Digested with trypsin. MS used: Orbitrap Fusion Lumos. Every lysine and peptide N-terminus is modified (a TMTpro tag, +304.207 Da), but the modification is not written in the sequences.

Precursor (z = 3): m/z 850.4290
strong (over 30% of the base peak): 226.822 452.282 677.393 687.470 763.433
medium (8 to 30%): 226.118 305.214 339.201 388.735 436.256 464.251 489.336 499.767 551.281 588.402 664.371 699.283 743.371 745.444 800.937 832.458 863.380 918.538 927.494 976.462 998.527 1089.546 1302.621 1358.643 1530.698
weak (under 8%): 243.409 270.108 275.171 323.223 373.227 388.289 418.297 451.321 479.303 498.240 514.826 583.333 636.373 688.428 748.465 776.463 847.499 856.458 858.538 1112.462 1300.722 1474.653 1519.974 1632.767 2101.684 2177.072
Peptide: FPQVAATGDGPDIIFW(+31.99)AHDR (90%)
Mods: dioxidation on W16; Theoretical neutral mass: 2548.2671 Da; Explained intensity: 27%; Bond coverage: 11 of 19; Protein match: Maltose/maltodextrin-binding periplasmic protein (malE, P0AEX9); Position in protein: 73-92; Neutral mass: 2548.265 Da; Residues whose order the peaks leave open: P2-Q3, G8-D9, G10-D12, F15-W16, A17-R20
Identified fragments:
m/z 270.108: int(DGP)
m/z 305.214: tag ion
m/z 452.282: b1
m/z 498.240: y4
m/z 677.393: b3
m/z 699.283: y5-NH3
m/z 748.465: a4
m/z 776.463: b4
m/z 847.499: b5
m/z 863.380: y6
m/z 918.538: b6
m/z 976.462: y7
m/z 1089.546: y8
m/z 1358.643: y11
m/z 1530.698: y13